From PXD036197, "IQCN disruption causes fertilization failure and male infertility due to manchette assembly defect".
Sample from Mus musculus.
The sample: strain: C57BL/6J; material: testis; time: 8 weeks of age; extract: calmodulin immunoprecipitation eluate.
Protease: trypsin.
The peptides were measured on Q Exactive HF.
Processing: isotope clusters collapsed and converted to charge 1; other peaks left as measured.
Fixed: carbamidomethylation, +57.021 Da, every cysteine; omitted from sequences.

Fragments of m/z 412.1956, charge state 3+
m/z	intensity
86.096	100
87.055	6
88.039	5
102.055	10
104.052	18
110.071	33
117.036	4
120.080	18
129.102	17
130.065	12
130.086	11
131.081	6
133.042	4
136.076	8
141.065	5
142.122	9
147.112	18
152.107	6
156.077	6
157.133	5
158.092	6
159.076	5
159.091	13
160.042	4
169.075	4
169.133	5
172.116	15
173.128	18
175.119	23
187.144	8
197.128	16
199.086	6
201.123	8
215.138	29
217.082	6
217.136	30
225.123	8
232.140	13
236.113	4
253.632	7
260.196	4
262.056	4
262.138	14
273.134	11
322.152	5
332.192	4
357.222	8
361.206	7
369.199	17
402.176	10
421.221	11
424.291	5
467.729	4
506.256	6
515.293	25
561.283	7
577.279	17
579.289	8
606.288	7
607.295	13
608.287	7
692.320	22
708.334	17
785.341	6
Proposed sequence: NWLEGEHHGR (very high)
Mods: none; Chemical formula: C53H75N19O16; Calculated monoisotopic mass: 1233.5639 Da; Precursor mass error: +0.9 ppm; Share of listed intensity explained: 36%; From protein: Vinexin (Sorbs3, Q9R1Z8); Residues: 480-489; Taxon: Mus musculus
Identified fragments:
- 86.10: imm. L/I
- 87.06: a1
- 102.06: imm. E
- 110.07: imm. H
- 158.09: y1-NH3
- 159.09: imm. W
- 175.12: y1
- 232.14: y2
- 253.63: y4++
- 273.13: a2
- 369.20: y3
- 402.18: y7-H2O++
- 467.73: y8++
- 506.26: y4
- 692.32: y6